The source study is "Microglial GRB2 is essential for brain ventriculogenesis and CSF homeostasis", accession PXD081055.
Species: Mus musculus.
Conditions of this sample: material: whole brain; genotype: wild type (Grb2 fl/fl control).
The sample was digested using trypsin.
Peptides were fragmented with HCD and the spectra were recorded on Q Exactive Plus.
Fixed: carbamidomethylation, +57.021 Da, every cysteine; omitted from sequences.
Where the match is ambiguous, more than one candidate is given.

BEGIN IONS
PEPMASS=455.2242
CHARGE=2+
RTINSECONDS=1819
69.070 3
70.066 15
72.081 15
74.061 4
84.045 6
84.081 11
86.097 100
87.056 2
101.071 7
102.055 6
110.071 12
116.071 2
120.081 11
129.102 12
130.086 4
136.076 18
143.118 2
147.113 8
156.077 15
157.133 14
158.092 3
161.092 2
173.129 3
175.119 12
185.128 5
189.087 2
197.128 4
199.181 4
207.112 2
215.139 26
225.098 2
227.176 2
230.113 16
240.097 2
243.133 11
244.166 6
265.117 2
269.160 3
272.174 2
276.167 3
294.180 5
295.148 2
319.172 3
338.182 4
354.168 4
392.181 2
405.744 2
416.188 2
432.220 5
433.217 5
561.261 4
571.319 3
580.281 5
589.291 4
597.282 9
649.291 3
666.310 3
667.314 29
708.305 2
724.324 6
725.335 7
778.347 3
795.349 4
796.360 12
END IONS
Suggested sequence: LESFNGSR
Reliability: 99%
Chemical formula: C38H60N12O14; Share of listed intensity explained: 46%; Cleavages seen: 6 of 7; Taxon: Mus musculus; Stretches of unproven order: G6-S7
Annotation: {"imm E-H2O": 84.045, "imm L/I": 86.097, "imm N": 87.056, "imm E": 102.055, "imm F": 120.081, "y1-NH3+": 158.092, "y1+": 175.119, "a2+": 215.139, "b2+": 243.133, "y3+": 319.172, "y4-NH3+": 416.188, "y4+": 433.217, "y5+": 580.281, "y6+": 667.314, "y7-H2O+": 778.347, "y7+": 796.360}